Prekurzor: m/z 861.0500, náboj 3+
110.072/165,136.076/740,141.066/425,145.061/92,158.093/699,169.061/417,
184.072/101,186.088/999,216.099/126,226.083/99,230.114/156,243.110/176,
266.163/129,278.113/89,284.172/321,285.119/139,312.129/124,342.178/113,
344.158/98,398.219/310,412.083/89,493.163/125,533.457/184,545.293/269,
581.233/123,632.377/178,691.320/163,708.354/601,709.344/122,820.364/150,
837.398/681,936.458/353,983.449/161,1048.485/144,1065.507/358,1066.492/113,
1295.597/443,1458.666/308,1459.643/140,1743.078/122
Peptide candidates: {"NAGSNTAYTQNYTEEVEYFNHK via the M+1 peak": "90%"}
Calculated mass: 2579.1201 Da | Cleavages seen: 11 of 21 | Species: Homo sapiens | Order not shown by the fragments: N1-A2, S4-N11, T13-E14, H21-K22
Peak identities: H immonium = 110.07, Y immonium = 136.08, internal GS = 145.06, a2 = 158.09, b2-NH3 = 169.06, b2 = 186.09, internal NT = 216.10, b3-NH3 = 226.08, internal TQ = 230.11, b3 = 243.11, y2-H2O = 266.16, internal NY = 278.11, y2 = 284.17, b4-H2O = 312.13, internal TQN = 344.16, y3 = 398.22, y4 = 545.29, y5-NH3 = 691.32, y5 = 708.35, y6-NH3 = 820.36, y6 = 837.40, y7 = 936.46, y8-NH3 = 1048.49, y8 = 1065.51, y10 = 1295.60, y11 = 1458.67

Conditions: The analysed material came from Homo sapiens. Digestion enzyme: trypsin. The fragmentation method was HCD.